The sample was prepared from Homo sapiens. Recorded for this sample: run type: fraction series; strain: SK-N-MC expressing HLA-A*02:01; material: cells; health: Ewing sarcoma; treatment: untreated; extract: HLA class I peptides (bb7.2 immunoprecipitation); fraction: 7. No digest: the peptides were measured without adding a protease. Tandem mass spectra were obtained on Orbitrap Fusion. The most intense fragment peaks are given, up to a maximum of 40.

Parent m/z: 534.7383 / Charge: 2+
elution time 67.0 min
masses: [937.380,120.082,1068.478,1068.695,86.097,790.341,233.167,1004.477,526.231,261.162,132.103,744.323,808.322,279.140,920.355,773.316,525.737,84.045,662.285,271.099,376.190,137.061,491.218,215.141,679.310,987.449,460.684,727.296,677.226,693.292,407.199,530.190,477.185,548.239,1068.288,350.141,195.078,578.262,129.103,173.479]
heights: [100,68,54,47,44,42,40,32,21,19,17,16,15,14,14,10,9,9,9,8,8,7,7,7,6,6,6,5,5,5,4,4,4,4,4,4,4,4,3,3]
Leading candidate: FLDDGNQM[Oxidation]L (confidence 99%)
Modified residues: oxidation on M8 | Elemental formula: C45H69N11O17S | Mass error: +2.5 ppm | Share of listed intensity explained: 78% | Protein match: Cytoplasmic dynein 2 heavy chain 1 (DYNC2H1, Q8NCM8) | Position in protein: 42-50
Matched peaks:
* 937.380 = b8
* 120.082 = immonium F
* 1068.478 = prec
* 86.097 = immonium L/I
* 790.341 = b7
* 233.167 = a2
* 526.231 = prec-NH3²⁺
* 261.162 = b2
* 132.103 = y1
* 744.323 = y7-CH4SO
* 808.322 = y7
* 279.140 = y2
* 920.355 = b8-NH3
* 773.316 = b7-NH3
* 525.737 = prec-H2O²⁺
* 84.045 = immonium Q-NH3
* 662.285 = b6
* 376.190 = b3
* 491.218 = b4
* 215.141 = y2-CH4SO
* 693.292 = y6
* 407.199 = y3
* 548.239 = b5
* 578.262 = y5